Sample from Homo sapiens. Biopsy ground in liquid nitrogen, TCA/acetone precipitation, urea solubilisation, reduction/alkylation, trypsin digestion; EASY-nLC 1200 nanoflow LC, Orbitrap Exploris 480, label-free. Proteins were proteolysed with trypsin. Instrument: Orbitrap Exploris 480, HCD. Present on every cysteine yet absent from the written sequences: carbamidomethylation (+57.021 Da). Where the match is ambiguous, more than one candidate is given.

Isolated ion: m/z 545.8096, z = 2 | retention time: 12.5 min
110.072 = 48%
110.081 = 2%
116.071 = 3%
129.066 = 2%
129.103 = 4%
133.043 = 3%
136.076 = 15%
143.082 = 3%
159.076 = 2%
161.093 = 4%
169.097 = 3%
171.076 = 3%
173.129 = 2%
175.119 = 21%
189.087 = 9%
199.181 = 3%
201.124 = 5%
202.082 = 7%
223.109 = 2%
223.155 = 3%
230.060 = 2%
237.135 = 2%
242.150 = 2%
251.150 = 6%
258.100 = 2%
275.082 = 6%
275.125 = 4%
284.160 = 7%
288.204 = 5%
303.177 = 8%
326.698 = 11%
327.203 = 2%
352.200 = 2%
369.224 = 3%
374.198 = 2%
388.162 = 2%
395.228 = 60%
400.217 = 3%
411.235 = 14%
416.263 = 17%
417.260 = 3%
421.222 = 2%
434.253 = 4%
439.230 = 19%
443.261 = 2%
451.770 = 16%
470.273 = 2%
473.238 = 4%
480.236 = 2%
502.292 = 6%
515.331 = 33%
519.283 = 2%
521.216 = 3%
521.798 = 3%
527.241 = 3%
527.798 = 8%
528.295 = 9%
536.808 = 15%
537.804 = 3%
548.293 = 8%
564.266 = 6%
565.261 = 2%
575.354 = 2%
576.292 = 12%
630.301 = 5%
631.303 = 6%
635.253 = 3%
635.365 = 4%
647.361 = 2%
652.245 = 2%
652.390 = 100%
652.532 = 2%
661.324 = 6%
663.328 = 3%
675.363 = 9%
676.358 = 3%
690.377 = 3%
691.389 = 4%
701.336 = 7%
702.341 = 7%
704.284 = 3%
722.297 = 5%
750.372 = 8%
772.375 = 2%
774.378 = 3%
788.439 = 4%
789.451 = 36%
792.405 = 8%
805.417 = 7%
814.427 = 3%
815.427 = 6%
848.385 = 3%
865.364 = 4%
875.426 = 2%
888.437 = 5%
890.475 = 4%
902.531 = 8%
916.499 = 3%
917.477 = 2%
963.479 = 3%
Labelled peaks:
175.119	y1 +R
303.177	y2 +Q
416.263	y3 +L
515.331	y4 +V
652.390	y5 +H
326.698	y5(2+)
789.451	y6 +H
395.228	y6(2+)
902.531	y7 +L
451.770	y7(2+)
502.292	y8(2+) +T
189.087	b2 +ST
439.230	b4 +LH
576.292	b5 +H
675.363	b6 +V
788.439	b7 +L
916.499	b8 +Q
635.365	y5-17
443.261	y7-17(2+)
171.076	b2-18
284.160	b3-18
421.222	b4-18
161.093	a2
411.235	a4
548.293	a5
647.361	a6
536.808	parent-18(2+)
223.155	internal-LH-28
237.135	internal-HV
242.150	internal-LQ
251.150	internal-LH
275.125	internal-HH
352.200	internal-TLH
110.072	H immonium
Interpretation: STLHHVLQR
Confidence in the match: 99%
Alternative assignments: none in contention
Modifications: none
Molecular formula: C47H79N17O13
Calculated mass: 1089.6043 Da
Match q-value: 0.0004
Species: Homo sapiens
Neutral mass: 1089.605 Da
Termini: one end was not made by the enzyme
Residues the ladder does not order: none